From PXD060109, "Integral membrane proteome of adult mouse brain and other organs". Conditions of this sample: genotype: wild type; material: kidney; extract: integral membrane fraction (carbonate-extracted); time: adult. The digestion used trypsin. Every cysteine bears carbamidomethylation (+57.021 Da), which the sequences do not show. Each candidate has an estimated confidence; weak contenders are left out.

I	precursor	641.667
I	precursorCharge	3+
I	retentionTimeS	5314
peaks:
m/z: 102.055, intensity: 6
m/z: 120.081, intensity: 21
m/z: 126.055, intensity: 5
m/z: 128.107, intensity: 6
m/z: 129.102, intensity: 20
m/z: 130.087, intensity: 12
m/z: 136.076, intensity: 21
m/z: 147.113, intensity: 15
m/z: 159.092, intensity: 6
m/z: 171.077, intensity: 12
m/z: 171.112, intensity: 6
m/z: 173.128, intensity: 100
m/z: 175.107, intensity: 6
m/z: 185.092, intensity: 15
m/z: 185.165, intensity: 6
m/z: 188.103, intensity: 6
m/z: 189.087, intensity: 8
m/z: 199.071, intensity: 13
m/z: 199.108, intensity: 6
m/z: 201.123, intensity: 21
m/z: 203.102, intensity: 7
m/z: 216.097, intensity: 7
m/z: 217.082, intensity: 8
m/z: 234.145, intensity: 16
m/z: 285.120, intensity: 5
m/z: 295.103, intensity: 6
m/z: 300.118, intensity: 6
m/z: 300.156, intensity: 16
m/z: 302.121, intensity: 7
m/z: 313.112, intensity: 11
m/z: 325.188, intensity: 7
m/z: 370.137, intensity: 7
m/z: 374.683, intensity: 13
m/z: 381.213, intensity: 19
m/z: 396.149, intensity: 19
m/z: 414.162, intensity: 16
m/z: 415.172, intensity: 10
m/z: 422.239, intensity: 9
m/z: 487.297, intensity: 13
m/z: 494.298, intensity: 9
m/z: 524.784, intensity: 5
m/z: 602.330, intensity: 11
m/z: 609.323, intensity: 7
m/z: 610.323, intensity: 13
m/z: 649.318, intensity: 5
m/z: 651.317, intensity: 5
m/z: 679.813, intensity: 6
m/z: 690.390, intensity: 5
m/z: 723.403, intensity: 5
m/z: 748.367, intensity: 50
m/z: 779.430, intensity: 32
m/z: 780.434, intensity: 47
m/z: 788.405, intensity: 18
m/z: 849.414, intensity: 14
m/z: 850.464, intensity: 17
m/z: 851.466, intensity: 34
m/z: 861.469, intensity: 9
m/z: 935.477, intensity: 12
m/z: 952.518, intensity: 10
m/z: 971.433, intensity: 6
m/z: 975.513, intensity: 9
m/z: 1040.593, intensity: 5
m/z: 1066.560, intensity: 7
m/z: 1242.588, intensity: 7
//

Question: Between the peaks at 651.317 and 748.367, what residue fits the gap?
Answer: The interval measures 97.050 and matches proline (P), residue mass 97.053.

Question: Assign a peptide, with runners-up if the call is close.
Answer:
#1 KVYEEVLNVTPNDGFAK, probability 0.99

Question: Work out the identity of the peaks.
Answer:
102.055  imm. E
120.081  imm. F
129.102  y(1)-18
130.087  y(1)-17
136.076  imm. Y
147.113  y(1)
201.123  y(2)-17
374.683  y(7)(2+)
422.239  y(4)
649.318  b(5)
651.317  y(6)
748.367  y(7)
849.414  y(8)
861.469  b(7)
975.513  b(8)

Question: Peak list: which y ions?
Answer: y1, y4, y6, y7 and y8.

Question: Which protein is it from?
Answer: Aspartyl/asparaginyl beta-hydroxylase (Asph, Q8BSY0), residues 458 to 474.

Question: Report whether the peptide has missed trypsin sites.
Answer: 1, located after K1.

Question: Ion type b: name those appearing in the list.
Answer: b5, b7 and b8.